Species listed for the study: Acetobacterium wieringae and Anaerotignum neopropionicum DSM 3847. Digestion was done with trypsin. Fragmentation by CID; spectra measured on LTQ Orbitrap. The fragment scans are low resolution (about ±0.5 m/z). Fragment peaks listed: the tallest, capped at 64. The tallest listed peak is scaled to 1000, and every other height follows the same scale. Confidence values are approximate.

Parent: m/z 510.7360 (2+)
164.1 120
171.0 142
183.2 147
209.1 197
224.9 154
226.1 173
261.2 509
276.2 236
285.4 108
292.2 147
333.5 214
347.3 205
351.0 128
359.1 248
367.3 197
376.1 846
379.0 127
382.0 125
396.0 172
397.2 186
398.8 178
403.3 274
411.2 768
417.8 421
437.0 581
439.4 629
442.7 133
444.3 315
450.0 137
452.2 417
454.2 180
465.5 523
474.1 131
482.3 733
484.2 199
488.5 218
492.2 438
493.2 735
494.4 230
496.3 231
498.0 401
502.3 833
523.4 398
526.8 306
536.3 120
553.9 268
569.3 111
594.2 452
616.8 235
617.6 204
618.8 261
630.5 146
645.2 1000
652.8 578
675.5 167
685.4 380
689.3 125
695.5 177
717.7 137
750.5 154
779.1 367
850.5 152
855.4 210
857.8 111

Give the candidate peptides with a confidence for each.
1) [-17.0265]-QLSDAFDNK [high]

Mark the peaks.
224.9 b(2) | 261.2 y(2) | 359.1 y(3)-NH3 | 376.1 y(3) | 398.8 y(7)^2 | 498.0 b(5) | 523.4 y(4) | 594.2 y(5) | 645.2 b(6)

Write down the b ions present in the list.
b2, b5 and b6.

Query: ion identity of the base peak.
The ion observed at m/z 645.2 is b(6). It represents the first 6 residues (QLSDAF), charge 1+.

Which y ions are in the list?
y2, y3, y4, y5 and y7.

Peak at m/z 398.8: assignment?
m/z 398.8 is y(7)^2: the last 7 residues (SDAFDNK), charge 2+.